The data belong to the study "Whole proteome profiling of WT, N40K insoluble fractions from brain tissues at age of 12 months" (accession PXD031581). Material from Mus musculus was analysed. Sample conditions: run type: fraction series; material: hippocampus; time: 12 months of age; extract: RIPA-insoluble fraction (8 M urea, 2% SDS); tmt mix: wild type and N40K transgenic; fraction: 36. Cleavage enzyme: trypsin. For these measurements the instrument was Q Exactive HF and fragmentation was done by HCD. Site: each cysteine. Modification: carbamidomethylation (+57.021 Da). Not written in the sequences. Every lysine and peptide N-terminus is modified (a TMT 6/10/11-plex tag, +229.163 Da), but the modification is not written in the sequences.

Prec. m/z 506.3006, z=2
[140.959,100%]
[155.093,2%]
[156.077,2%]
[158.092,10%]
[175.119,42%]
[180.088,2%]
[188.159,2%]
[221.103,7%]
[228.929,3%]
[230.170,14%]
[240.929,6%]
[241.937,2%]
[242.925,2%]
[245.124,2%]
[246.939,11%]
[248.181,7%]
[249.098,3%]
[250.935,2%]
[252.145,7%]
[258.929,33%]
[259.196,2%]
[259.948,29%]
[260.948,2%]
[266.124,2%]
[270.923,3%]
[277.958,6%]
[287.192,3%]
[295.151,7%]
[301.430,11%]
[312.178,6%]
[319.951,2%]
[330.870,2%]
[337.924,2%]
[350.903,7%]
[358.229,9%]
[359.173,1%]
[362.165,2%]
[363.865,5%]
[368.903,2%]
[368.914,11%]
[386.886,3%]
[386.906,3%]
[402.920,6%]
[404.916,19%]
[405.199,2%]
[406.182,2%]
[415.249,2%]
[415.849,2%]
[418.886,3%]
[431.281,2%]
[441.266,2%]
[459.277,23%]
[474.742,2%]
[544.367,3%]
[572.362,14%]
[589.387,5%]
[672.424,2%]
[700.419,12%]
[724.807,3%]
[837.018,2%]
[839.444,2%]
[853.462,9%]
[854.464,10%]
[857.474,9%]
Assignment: GATLQHR - high, 98%
Modified residues: only the fixed ones
Chemical formula: C40[13C]4H75N14[15N]O12
Matched intensity: 29%
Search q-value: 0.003
Protein match: Autophagy-related protein 2 homolog B (Atg2b, Q80XK6)
Taxon: Mus musculus
Stretches of unproven order: none
Fragment assignments:
158.092,y1-17
175.119,y1
230.170,cleaved tag
259.196,a1
287.192,b1
295.151,y2-17
312.178,y2
358.229,b2
431.281,a3
441.266,b3-18
459.277,b3
544.367,a4
572.362,b4
672.424,a5
700.419,b5